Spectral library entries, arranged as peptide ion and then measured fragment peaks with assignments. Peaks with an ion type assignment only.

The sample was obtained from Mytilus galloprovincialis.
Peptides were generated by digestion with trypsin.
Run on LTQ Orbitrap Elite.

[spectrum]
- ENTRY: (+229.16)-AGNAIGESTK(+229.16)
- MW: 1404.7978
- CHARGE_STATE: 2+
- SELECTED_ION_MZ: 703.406
|mass|Abundance|label|
|:-:|:-:|:-:|
|230.170|100|intact tag|
|273.213|12|a1|
|376.276|15|y1|
|444.277|12|a3|
|472.273|19|b3|
|515.314|21|a4|
|543.310|36|b4|
|564.357|16|y3|
|656.394|18|b5|
|693.396|11|y4|
|750.417|62|y5|
|842.458|20|b7|
|863.501|17|y6|
|929.486|13|b8|
|934.539|10|y7|
|1105.604|17|y9|
Confidence in the match: almost certain, 99%